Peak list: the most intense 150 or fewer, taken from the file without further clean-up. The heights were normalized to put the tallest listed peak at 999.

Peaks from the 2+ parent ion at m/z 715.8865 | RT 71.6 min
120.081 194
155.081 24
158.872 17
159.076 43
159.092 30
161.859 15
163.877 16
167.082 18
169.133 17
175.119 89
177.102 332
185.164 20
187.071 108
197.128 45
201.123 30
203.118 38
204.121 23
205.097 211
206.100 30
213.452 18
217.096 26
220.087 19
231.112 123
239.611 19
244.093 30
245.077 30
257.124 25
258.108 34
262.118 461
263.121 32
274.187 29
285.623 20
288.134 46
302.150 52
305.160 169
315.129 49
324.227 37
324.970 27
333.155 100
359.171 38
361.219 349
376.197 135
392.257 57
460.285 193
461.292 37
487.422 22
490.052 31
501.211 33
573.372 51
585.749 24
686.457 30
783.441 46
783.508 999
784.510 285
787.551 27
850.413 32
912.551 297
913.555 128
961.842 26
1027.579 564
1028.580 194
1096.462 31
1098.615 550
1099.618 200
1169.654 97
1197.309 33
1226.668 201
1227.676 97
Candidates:
1. GFGAADEPLLVSVR (prob. 0.99)
Modifications: none
Formula: C64H103N17O20
Theoretical neutral mass: 1429.7565 Da
Share of listed intensity explained: 85%
Backbone bonds with an ion: 12 of 13
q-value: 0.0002
Protein: Pyruvate, phosphate dikinase (THSYN_04510, A0A2K8U4G1)
Organism: Candidatus Thiodictyon
Measured neutral mass: 1429.758 Da
Matched peaks: 120.081 imm. F, 159.076 AD-CO internal, 175.119 y1, 177.102 a2, 187.071 AD internal, 205.097 b2, 206.100 b2 isotope, 245.077 DE internal, 258.108 AAD internal, 262.118 b3, 263.121 b3 isotope, 274.187 y2, 305.160 a4, 315.129 GAAD internal, 324.227 PLL internal, 333.155 b4, 361.219 y3, 392.257 y7(2+), 460.285 y4, 461.292 y4 isotope, 501.211 b6-H2O, 573.372 y5, 686.457 y6, 783.508 y7, 784.510 y7 isotope, 912.551 y8, 913.555 y8 isotope, 1027.579 y9, 1028.580 y9 isotope, 1098.615 y10, 1099.618 y10 isotope, 1169.654 y11, 1226.668 y12, 1227.676 y12 isotope

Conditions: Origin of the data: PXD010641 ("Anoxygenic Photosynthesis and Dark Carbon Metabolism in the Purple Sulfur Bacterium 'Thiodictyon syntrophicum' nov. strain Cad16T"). This sample is of Candidatus Thiodictyon syntrophicum str. Cad16 origin. The sample: strain: Cad16T; genome: GCA_002813775.1; material: cells from in situ dialysis bag culture; medium: autotrophic Pfennig's medium II; setting: Lake Cadagno chemocline, in situ. The protease used was trypsin. The mass spectrometer used was Q Exactive, with HCD as the fragmentation method.